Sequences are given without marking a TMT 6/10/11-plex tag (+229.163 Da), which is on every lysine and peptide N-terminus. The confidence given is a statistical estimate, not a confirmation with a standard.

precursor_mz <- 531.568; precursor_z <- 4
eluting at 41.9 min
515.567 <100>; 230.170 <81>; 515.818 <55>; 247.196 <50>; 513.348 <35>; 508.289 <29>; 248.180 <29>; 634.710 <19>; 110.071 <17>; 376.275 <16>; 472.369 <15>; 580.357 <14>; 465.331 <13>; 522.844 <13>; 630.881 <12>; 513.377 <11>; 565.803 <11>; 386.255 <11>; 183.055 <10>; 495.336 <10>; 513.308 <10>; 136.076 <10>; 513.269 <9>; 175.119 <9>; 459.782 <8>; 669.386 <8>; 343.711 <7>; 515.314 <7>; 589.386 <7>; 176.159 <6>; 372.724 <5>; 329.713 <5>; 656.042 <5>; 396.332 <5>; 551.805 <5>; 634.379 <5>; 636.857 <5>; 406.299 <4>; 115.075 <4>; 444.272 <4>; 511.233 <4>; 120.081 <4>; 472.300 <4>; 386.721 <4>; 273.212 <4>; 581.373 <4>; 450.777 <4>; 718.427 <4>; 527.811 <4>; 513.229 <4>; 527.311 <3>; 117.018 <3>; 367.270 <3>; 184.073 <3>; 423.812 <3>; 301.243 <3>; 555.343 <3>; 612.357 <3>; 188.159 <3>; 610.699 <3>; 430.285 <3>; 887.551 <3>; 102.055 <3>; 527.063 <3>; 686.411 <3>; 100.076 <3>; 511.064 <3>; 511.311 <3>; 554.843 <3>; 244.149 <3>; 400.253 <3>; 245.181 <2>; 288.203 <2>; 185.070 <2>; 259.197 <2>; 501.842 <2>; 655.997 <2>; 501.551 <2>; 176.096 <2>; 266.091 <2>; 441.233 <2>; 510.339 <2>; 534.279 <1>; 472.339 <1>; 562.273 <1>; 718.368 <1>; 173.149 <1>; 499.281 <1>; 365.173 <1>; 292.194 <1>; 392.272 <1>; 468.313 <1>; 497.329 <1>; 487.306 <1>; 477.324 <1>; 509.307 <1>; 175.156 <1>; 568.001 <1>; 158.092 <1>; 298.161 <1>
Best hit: RVSNITN(deam)DM(ox)IKK (probable, 90%)
Modifications: deamidation on N7 and oxidation on M9 | Chemical formula: C83[13C]12H166N21[15N]3O27S | Share of listed intensity explained: 47% | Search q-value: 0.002 | Taxon: Plasmodium falciparum | Neutral mass: 2122.243 Da | Residues whose order the peaks leave open: R1-N4
Interpreted peaks:
y1: 376.275
y2^2: 367.270
y2^3: 245.181
y3^2: 423.812
y4^2: 497.329
y5^2: 554.843
y6^2: 612.357
b4: 686.411
b4^2: 343.711
b5^2: 400.253
b6^2: 450.777
b7^2: 508.289
b8^2: 565.803
y4-CH4SO^2: 465.331
y5-CH4SO^2: 522.844
y6-CH4SO^2: 580.357
b2-NH3: 468.313
b3-NH3: 555.343
b4-NH3: 669.386
b7-H2O^2: 499.281
parent-CH4SO^4: 515.567
parent-H2O^4: 527.063
parent-NH3^4: 527.311
cleaved tag: 230.170
parent-CH4SO^4 M+1: 515.818

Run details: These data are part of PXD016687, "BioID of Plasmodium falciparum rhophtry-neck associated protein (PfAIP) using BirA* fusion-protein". Sample origin: Plasmodium falciparum. The study characterises the rhoptry protein ARO and its interacting protein AIP in Plasmodium falciparum and their role in red blood cell invasion. Proximity biotinylation (DiQ-BioID) was used: parasites expressing PfAIP-2xFKBP-GFP and a mCherry-FRB-BirA* ligase were split into rapalog-treated and untreated cultures, biotinylated proteins were enriched and compared by TMT labelling. Schizont-stage infected erythrocytes purified, lysed; streptavidin pull-down of biotinylated proteins, on-bead trypsin digestion, TMT6plex labelling and pooling; nanoLC C18 (HSS T3), Q Exactive Plus, positive DDA. Conditions of this sample: material: schizont-infected erythrocytes; genotype: PfAIP-2xFKBP-GFP with mCherry-FRB-BirA* ligase; extract: streptavidin enrichment of biotinylated proteins; method: TMT labelling, nanoLC-MS/MS Q Exactive Plus, positive DDA; mixed samples: rapalog-treated and untreated. Digestion of the proteins employed trypsin.